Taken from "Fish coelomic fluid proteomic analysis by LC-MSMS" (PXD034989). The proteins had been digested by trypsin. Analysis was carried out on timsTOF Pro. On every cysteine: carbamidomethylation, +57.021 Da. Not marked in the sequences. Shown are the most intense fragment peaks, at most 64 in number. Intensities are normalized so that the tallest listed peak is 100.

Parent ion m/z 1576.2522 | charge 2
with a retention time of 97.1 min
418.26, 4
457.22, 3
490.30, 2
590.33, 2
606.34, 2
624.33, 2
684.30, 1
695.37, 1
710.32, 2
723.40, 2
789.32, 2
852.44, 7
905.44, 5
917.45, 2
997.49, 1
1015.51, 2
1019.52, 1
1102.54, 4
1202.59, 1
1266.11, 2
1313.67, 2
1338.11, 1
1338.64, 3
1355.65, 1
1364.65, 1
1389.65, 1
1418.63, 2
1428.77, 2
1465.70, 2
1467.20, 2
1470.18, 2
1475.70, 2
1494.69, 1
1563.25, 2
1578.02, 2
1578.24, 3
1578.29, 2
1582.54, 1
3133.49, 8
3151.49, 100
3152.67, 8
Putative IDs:
  IVYTFVEYSPLLDSCNMTIDDWATIGK | probable, 90%
Modifications: only the fixed ones; Chemical formula: C143H215N31O45S2; Precursor error: -1.0 ppm; Bonds covered: 10 of 26; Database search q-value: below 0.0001; Neutral mass: 3150.490 Da; Residues the ladder does not order: I1-V2, Y3-T4, P10-C15, N16-I19, D20-A23, T24-K27
Peaks accounted for: y4 at 418.26 | b5-H2O at 606.34 | b5 at 624.33 | b6 at 723.40 | b7 at 852.44 | y8 at 905.44 | b8-H2O at 997.49 | b8 at 1015.51 | b9 at 1102.54 | y23++ at 1338.11 | y12 at 1364.65 | y25++ at 1470.18 | precursor at 3151.49